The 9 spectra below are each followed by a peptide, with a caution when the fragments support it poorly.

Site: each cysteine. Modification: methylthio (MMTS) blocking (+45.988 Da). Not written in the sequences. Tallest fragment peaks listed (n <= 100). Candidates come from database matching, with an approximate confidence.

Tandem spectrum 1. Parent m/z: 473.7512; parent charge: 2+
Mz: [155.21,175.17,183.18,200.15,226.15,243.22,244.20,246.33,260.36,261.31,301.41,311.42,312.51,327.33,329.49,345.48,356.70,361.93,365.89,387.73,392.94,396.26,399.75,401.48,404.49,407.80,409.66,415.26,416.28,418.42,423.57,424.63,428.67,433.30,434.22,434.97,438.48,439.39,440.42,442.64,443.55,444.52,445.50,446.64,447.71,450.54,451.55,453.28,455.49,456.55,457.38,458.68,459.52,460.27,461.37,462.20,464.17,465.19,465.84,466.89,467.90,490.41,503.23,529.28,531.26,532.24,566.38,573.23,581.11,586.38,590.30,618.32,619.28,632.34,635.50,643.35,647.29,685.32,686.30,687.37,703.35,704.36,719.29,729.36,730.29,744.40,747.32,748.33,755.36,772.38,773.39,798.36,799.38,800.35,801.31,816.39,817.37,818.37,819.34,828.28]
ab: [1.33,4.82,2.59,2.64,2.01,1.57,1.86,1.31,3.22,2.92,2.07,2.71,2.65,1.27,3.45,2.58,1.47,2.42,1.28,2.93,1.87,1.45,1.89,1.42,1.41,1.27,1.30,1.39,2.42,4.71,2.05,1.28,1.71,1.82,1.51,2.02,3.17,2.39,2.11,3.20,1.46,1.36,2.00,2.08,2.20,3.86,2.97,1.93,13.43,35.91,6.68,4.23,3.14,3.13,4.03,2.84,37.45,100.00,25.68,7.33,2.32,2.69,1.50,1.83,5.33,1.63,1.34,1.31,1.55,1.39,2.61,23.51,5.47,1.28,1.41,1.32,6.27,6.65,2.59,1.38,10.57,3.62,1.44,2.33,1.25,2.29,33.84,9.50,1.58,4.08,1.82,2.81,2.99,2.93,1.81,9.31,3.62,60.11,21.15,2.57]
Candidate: KAESLNER (confidence 95%)
Mods: none
Cleavages seen: 5 of 7
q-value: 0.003
Peaks accounted for: 175.17: y1 | 531.26: y4 | 618.32: y5 | 747.32: y6 | 818.37: y7 | 200.15: b2 | 416.28: b4 | 772.38: b7 | 729.36: y6-H2O | 183.18: b2-NH3 | 744.40: a7 | 532.24: y4 13C | 619.28: y5 13C | 748.33: y6 13C | 773.39: b7 13C | 819.34: y7 13C

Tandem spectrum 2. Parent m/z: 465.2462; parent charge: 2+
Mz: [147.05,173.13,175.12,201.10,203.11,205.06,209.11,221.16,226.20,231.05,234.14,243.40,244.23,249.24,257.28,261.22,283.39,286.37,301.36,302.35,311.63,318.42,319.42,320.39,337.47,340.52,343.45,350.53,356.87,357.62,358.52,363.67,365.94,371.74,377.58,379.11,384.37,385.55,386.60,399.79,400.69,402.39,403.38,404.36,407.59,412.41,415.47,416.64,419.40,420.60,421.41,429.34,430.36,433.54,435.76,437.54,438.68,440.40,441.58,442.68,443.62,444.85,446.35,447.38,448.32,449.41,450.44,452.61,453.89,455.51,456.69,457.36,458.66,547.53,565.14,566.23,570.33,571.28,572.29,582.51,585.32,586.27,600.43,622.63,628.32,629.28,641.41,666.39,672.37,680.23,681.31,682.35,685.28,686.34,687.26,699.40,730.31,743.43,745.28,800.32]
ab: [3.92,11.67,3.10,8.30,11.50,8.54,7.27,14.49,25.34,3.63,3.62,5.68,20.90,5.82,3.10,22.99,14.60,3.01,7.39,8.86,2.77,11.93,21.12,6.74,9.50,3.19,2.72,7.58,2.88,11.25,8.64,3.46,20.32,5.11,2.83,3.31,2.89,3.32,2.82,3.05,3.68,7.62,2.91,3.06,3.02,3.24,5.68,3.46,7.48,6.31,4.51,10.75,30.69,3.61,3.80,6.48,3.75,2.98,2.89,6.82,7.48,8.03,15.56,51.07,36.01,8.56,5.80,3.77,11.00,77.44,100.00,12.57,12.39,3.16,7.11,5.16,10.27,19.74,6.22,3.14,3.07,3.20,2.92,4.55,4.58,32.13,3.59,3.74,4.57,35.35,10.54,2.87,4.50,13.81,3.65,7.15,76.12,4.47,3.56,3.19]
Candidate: NWKEAGPK (confidence 40%); alternatively something else (confidence 60%)
Peaks accounted for: 147.05: y1 | 244.23: y2 | 429.34: b3 | 686.34: b6 | 226.20: y2-H2O | 629.28: y6 or b5 | 456.69: p-H2O++ | 687.26: b6 13C

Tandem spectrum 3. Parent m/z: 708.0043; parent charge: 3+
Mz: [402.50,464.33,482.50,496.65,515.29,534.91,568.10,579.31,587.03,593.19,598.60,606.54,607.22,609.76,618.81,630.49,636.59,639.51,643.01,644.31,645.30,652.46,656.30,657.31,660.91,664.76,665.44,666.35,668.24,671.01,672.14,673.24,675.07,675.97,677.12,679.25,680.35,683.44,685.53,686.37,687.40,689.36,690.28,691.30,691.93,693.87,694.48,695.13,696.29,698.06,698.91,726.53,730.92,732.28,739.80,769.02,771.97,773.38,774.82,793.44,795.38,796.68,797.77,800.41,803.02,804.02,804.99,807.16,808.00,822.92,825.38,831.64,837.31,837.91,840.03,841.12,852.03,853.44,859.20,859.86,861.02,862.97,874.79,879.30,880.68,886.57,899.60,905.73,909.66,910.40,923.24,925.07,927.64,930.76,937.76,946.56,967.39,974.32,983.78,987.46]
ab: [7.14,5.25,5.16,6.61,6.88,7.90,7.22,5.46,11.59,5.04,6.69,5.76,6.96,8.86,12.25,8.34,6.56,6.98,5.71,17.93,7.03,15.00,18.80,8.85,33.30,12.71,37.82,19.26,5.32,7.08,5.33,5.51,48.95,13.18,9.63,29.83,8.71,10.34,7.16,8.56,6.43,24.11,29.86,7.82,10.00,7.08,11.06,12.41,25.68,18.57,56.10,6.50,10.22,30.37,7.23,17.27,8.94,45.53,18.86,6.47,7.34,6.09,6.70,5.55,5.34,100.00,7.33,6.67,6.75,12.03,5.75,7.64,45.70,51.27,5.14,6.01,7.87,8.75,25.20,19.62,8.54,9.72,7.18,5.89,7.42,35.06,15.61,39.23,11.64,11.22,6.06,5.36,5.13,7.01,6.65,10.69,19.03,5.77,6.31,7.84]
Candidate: SKIDHCFSGNTIEEIVQR (confidence 90%)
Mods: only the fixed ones
Cleavages seen: 6 of 17
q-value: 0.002
Peaks accounted for: 515.29: y4 | 644.31: y5 | 773.38: y6 | 886.57: y7 | 987.46: y8 | 618.81: b11++ | 675.07: b12++ | 910.40: b16++ | 645.30: y5 13C

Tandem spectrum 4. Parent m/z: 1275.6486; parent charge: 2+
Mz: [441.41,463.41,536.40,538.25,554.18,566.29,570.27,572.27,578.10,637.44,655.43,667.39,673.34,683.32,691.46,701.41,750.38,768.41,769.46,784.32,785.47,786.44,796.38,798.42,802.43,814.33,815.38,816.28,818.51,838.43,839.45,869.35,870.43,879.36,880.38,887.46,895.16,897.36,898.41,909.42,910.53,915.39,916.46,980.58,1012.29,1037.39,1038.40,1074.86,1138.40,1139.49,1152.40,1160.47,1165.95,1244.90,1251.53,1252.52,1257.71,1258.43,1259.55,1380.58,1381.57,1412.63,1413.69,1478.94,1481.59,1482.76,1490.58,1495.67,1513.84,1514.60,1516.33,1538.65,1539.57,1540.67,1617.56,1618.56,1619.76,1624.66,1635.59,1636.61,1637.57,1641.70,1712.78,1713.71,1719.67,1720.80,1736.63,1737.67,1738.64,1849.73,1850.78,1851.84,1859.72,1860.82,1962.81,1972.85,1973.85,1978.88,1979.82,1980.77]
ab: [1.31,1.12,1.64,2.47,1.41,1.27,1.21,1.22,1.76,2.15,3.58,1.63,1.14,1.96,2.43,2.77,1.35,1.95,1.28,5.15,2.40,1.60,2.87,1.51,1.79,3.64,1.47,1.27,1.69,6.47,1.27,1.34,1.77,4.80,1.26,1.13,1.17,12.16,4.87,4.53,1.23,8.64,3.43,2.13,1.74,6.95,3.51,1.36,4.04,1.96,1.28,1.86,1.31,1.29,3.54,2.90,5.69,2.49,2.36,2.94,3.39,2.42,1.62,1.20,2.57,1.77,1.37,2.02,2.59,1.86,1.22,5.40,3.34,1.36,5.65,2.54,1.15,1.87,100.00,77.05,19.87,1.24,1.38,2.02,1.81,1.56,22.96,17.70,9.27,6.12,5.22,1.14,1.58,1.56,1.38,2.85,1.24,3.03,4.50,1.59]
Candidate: no confident match

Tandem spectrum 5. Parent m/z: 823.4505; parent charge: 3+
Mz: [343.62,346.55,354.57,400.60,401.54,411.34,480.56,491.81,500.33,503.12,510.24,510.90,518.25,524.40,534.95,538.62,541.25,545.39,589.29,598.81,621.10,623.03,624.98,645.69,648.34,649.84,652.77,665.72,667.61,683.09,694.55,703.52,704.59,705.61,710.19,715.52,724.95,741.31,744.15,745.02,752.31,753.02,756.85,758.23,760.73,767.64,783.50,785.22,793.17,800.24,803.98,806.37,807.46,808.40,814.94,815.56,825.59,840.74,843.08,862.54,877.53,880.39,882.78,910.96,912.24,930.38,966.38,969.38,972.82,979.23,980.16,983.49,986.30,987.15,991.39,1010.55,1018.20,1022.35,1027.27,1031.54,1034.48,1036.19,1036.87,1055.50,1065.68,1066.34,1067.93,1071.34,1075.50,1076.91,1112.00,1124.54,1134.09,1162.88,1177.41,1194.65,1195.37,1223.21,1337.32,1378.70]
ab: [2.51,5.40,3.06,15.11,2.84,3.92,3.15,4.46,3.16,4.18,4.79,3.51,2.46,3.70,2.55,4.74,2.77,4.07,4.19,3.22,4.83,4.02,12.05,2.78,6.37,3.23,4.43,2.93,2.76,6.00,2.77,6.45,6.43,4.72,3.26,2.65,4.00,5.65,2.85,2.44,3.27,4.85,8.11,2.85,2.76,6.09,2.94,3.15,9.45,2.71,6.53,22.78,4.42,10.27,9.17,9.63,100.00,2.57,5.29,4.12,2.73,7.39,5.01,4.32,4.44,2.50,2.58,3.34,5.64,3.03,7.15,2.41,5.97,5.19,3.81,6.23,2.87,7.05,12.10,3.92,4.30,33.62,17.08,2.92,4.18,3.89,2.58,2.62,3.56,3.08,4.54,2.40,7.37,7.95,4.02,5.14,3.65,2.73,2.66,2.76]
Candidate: unknown

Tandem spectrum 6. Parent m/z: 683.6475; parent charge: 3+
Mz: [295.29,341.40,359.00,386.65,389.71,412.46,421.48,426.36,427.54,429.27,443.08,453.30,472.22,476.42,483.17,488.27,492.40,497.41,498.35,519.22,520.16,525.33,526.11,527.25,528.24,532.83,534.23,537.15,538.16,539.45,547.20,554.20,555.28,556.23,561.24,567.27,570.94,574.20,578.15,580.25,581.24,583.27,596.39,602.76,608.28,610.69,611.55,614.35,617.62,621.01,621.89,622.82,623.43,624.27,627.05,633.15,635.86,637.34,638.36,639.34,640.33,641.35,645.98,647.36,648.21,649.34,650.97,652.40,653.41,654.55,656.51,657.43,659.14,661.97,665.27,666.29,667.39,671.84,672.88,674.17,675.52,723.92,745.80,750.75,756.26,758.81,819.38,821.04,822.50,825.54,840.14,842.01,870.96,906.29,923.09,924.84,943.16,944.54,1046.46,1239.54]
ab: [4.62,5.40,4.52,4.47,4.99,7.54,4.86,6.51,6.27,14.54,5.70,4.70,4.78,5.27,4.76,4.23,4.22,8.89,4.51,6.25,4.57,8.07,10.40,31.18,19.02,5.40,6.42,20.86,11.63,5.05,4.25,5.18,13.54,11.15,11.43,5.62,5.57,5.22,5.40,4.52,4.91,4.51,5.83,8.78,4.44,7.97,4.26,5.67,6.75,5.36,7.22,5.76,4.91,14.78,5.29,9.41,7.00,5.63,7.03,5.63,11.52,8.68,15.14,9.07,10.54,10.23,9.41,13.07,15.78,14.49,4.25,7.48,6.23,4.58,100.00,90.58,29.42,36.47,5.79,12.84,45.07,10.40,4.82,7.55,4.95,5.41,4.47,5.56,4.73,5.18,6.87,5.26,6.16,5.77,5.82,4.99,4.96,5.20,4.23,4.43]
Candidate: none found

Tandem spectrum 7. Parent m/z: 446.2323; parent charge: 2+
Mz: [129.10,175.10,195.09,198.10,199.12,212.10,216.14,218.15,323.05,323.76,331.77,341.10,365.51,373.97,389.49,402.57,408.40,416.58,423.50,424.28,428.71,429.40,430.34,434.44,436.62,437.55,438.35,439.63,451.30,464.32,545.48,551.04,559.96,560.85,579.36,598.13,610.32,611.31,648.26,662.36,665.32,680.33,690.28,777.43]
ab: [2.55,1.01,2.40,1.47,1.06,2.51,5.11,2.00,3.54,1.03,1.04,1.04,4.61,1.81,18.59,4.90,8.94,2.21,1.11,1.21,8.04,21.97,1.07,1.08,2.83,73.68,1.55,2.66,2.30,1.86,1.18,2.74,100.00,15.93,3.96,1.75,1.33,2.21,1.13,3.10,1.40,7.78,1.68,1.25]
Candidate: NPTDVFAK (confidence 95%)
Mods: none
Cleavages seen: 4 of 7
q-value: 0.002
Peaks accounted for: 218.15: y2 | 579.36: y5 | 680.33: y6 | 389.49: y7++ | 212.10: b2 | 129.10: y1-H2O | 662.36: y6-H2O | 195.09: b2-NH3 | 437.55: p-H2O++

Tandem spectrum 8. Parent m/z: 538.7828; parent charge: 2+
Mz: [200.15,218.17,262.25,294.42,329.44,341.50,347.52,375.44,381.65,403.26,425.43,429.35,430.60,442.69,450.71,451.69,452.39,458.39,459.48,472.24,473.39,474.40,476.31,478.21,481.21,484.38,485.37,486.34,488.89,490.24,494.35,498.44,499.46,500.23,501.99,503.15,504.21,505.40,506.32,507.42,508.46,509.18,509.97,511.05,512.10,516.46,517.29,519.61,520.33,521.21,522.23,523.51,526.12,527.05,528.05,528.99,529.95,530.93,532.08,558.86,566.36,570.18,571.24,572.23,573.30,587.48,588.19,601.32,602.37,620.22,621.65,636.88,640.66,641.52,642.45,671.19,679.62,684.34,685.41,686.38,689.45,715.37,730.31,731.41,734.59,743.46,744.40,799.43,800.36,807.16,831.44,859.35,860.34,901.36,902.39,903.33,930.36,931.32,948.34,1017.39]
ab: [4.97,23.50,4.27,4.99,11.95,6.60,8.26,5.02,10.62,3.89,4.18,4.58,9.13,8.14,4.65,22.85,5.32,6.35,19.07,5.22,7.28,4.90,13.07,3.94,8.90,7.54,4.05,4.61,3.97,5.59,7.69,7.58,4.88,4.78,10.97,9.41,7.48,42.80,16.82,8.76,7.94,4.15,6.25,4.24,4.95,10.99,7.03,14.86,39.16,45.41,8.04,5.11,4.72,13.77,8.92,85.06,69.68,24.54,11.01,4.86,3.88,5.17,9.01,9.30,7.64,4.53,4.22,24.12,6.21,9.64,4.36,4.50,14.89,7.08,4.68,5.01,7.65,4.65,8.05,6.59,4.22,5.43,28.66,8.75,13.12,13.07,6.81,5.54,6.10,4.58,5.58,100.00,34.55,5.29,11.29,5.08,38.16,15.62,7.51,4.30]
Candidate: RITTEEEAK (confidence 75%); alternatively something else (confidence 25%)
Peaks accounted for: 218.17: y2 | 476.31: y4 | 472.24: b4 | 601.32: b5 | 730.31: b6 | 859.35: b7 | 930.36: b8 | 200.15: y2-H2O | 588.19: y5-NH3 | 831.44: a7 | 902.39: y8-H2O or a8 | 602.37: b5 13C | 731.41: b6 13C | 860.34: b7 13C | 931.32: b8 13C

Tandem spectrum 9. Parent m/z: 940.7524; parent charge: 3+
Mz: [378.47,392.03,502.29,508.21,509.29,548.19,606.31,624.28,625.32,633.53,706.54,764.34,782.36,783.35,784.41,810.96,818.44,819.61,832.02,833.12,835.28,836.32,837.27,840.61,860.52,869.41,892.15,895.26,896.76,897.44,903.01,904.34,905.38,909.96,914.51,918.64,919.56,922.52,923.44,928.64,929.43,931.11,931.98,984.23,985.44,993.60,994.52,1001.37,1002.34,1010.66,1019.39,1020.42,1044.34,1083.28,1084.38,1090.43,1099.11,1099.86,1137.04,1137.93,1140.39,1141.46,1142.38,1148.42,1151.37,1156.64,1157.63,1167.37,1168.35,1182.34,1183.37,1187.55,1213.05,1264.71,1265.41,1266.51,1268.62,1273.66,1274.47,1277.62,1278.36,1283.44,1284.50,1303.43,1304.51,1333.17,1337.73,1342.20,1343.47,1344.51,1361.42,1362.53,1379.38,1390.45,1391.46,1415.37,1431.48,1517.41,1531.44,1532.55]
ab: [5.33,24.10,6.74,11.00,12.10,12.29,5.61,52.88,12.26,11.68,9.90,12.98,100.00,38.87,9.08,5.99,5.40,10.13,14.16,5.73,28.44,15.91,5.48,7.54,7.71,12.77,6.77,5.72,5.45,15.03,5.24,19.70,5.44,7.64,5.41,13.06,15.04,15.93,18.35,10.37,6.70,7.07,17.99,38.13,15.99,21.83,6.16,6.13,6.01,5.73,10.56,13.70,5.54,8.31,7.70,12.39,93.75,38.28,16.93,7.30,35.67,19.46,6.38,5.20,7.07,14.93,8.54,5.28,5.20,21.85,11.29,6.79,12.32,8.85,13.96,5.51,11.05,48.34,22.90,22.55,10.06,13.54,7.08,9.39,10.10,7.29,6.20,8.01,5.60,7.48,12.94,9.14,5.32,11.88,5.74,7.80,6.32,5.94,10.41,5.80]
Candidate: no confident match

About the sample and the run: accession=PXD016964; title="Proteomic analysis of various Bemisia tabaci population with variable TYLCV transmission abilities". The sample derives from Bemisia tabaci. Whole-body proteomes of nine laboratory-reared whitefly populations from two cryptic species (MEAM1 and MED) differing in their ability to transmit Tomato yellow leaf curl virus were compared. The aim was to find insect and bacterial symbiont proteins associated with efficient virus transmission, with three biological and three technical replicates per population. Sample conditions: material: whole adult insects; medium: cotton seedlings. Protein cleavage by trypsin. The mass spectrometer used for acquisition was LTQ Orbitrap Velos. Low-resolution MS/MS; allow 0.5 m/z on fragment masses.